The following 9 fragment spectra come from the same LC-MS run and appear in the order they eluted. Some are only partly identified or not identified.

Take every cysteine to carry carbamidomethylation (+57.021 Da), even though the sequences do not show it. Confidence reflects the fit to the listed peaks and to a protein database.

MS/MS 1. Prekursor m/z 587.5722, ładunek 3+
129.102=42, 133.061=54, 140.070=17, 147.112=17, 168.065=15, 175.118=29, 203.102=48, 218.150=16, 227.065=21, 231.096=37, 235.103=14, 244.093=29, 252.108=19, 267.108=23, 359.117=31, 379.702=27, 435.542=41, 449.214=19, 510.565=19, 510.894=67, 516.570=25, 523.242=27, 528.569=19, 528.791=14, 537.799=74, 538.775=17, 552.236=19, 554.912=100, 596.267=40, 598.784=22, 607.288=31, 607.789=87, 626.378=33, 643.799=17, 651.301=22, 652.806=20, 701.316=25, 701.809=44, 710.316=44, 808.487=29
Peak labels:
- y1 +R, 175.118
- y11++, 701.809
- b2 +DQ, 244.093
- b3 +D, 359.117
- y6-H3PO4++, 379.702
- y10-H3PO4++, 596.267
- y11-H3PO4++, 652.806
- y12-H3PO4++, 710.316
- b2-NH3, 227.065
- parent-H3PO4+++, 554.912
Peptide matches:
  DQDLASCDRDRSS[Phospho]R [low]
  DQDLASCDRDRS[Phospho]SR [low]

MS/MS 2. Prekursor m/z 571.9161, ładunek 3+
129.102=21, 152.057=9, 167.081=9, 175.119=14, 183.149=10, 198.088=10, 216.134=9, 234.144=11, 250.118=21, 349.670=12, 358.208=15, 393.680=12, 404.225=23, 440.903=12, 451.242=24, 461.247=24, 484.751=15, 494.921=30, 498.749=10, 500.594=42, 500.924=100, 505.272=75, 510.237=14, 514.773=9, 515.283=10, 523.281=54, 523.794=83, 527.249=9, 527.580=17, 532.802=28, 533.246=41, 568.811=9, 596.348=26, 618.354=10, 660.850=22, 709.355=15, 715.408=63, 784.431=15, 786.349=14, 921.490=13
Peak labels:
- y1 +R, 175.119
- y4 +ASA, 404.225
- y5 +T, 505.272
- y6 +L, 618.354
- y7 +P, 715.408
- y7++, 358.208
- y9++ +HS[Phospho], 510.237
- y8-H3PO4, 784.431
- y9-H3PO4, 921.490
- y9-H3PO4++, 461.247
- y11-H3PO4++, 568.811
- y13-H3PO4++, 660.850
- b2-H3PO4, 198.088
Peptide matches:
  QS[Phospho]PSSKHS[Phospho]PLTASAR [very high]
PTMs: phosphorylation on S2 and phosphorylation on S8; Cleavages seen: 6 of 14

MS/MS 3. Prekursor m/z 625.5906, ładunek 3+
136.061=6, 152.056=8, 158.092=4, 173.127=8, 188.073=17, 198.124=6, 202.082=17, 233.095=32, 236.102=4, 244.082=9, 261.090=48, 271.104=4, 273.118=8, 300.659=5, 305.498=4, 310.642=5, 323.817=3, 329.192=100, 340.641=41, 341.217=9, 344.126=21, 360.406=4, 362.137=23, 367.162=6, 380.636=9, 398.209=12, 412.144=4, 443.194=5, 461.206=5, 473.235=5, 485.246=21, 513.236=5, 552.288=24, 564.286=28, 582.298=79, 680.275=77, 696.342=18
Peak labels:
- y3 +PGR, 329.192
- y6 +PSS[Phospho], 680.275
- y6++, 340.641
- b2 +ME, 261.090
- b3 +T, 362.137
- b4 +V, 461.206
- y1-NH3, 158.092
- y5-H3PO4, 485.246
- y6-H3PO4, 582.298
- y7-H3PO4, 696.342
- b3-H2O, 344.126
- b4-H2O, 443.194
- a2, 233.095
- internal SN, 202.082
- internal SNA, 273.118
Peptide matches:
  METVSNASSSSNPSS[Phospho]PGR [high]
  METVSNASSSSNPS[Phospho]SPGR [very low]
PTMs: phosphorylation on S15; Cleavages seen: 5 of 17

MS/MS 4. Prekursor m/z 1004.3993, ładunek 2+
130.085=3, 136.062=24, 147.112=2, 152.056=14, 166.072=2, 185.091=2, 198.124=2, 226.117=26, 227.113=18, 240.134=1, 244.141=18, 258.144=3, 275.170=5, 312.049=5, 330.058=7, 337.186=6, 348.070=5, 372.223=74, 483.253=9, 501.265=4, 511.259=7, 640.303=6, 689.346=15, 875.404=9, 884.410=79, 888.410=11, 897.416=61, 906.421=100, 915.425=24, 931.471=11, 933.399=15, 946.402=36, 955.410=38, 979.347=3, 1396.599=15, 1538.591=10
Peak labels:
- y1 +K, 147.112
- y2 +Q, 275.170
- y3 +P, 372.223
- y4 +E, 501.265
- y6 +ST, 689.346
- y8 +IE, 931.471
- b2 +SR, 244.141
- y1-NH3, 130.085
- y2-NH3, 258.144
- y4-H2O, 483.253
- b2-NH3, 227.113
- b5-H3PO4, 511.259
- b6-H3PO4, 640.303
- b9-H3PO4, 979.347
- b14-H3PO4, 1538.591
- parent-H3PO4++, 955.410
Peptide matches:
  SRPTS[Phospho]EGS[Phospho]DIESTEPQK [moderate]
  SRPT[Phospho]SEGS[Phospho]DIESTEPQK [very low]

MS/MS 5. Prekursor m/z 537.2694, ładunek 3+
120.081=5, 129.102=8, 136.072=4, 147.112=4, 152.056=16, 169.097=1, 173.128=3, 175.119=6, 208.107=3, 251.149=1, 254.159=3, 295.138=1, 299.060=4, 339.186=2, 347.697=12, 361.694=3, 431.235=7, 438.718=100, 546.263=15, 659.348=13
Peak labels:
- y1 +R, 175.119
- y3 +QQ, 431.235
- y4 +D, 546.263
- y5 +L, 659.348
Peptide matches:
  KTSAVSS[Phospho]PLLDQQR [moderate]
  KTSAVS[Phospho]SPLLDQQR [very low]
  KTS[Phospho]AVSSPLLDQQR [very low]

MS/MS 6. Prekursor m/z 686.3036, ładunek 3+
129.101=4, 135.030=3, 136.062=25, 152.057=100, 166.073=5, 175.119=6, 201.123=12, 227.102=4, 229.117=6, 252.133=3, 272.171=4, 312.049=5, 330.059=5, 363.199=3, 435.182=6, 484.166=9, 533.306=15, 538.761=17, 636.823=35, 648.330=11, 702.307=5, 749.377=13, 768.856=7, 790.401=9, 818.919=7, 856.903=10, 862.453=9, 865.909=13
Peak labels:
- y1 +R, 175.119
- y3 +ST, 363.199
- y5 +GL, 533.306
- y6 +D, 648.330
- y7 +T, 749.377
- y8 +L, 862.453
- b2 +VE, 229.117
- y14-H3PO4++, 768.856
- y16-H3PO4++, 865.909
- a2, 201.123
Peptide matches:
  VEPPHSS[Phospho]HEDLTDGLSTR [low]
  VEPPHS[Phospho]SHEDLTDGLSTR [low]

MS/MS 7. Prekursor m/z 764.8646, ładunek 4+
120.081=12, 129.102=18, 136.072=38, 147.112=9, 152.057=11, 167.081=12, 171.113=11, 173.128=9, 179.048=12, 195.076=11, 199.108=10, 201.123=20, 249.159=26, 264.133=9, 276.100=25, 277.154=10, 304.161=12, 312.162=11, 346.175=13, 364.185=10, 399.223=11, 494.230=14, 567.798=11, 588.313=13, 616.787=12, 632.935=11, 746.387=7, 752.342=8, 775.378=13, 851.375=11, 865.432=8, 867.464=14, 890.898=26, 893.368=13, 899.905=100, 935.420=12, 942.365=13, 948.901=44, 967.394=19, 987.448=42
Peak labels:
- y1 +K, 147.112
- y6, 775.378
- y7 +S[Phospho], 942.365
- y16++, 948.901
- y16+++, 632.935
- b2 +LY, 277.154
- b3 +S, 364.185
- y1-H2O, 129.102
- y15-H3PO4++, 851.375
- y16-H3PO4++, 899.905
- y17-H3PO4++, 935.420
- b3-H2O, 346.175
- a2, 249.159
- internal LGID, 399.223
Peptide matches:
  LYSLLGIDLTAPSNNSSPRDS[Phospho]PCKENK [low]
  LYSLLGIDLTAPSNNSS[Phospho]PRDSPCKENK [very low]
  LYSLLGIDLTAPSNNS[Phospho]SPRDSPCKENK [very low]
  LYSLLGIDLTAPS[Phospho]NNSSPRDSPCKENK [very low]

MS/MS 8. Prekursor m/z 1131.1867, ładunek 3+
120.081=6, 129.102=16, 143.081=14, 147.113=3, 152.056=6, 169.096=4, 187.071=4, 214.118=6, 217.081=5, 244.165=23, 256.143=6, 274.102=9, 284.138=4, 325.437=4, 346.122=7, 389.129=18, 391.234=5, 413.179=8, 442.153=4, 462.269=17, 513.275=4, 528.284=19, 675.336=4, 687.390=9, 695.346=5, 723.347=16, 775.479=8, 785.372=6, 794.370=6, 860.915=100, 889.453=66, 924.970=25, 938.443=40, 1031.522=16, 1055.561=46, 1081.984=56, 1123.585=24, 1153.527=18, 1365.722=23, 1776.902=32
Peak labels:
- y1 +K, 147.113
- y4 +PFA, 462.269
- y6 +RS[Phospho], 785.372
- y10, 1153.527
- y12++ +PV, 675.336
- y17++, 938.443
- b2 +AA, 143.081
- y1-H2O, 129.102
- y6-H3PO4, 687.390
- y10-H3PO4, 1055.561
- y10-H3PO4++, 528.284
- y14-H3PO4, 1365.722
- y14-H2O++, 723.347
- y17-H3PO4++, 889.453
- y18-H3PO4++, 924.970
- y21-H3PO4++, 1031.522
- y23-H3PO4++, 1123.585
- internal AP, 169.096
- internal GE, 187.071
- internal AAA, 214.118
- internal PW-CO, 256.143
- internal SGE, 274.102
- internal PW, 284.138
- internal SGED, 389.129
- internal PWE, 413.179
- immonium F, 120.081
Peptide matches:
  AASGEDSTEEALAAAAAPWEGGPVPGVDRS[Phospho]PFAK [high]
PTMs: phosphorylation on S30; Cleavages seen: 7 of 33

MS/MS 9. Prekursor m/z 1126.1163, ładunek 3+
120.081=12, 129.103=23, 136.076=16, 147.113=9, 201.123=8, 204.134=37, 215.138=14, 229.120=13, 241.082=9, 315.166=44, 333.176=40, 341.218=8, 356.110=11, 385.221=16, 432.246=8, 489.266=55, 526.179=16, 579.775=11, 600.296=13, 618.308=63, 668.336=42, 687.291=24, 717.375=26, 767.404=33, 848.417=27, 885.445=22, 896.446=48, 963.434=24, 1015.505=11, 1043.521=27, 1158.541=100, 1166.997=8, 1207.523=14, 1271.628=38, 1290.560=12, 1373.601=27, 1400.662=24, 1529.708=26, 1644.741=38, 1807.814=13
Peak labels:
- y1 +K, 147.113
- y2 +G, 204.134
- y3 +E, 333.176
- y4 +V, 432.246
- y5 +G, 489.266
- y6 +E, 618.308
- y7 +V, 717.375
- y8 +M, 848.417
- y9 +D, 963.434
- y11 +DE, 1207.523
- b3 +VRE, 385.221
- b6 +PGE, 668.336
- b7 +V, 767.404
- b8 +E, 896.446
- b9 +F, 1043.521
- b10 +D, 1158.541
- b10++, 579.775
- b11 +I, 1271.628
- b12 +E, 1400.662
- b13 +E, 1529.708
- b14 +D, 1644.741
- b15 +Y, 1807.814
- y1-H2O, 129.103
- y3-H2O, 315.166
- y6-H2O, 600.296
- y12-H3PO4, 1290.560
- b2-NH3++, 120.081
- internal EV-CO, 201.123
- internal EV, 229.120
- immonium Y, 136.076
Peptide matches:
  VREPGEVEFDIEEDYT[Phospho]T[Phospho]DEDMVEGVEGK [low]
  VREPGEVEFDIEEDY[Phospho]TT[Phospho]DEDMVEGVEGK [very low]
  VREPGEVEFDIEEDY[Phospho]T[Phospho]TDEDMVEGVEGK [very low]

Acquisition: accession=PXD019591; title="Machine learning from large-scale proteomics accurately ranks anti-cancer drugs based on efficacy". Sample origin: Homo sapiens. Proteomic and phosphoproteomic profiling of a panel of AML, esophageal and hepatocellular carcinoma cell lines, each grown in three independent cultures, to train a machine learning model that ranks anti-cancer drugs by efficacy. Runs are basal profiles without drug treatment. Experimental condition: material: cancer cell line. The protease used was trypsin. MS/MS acquired on Q Exactive Plus.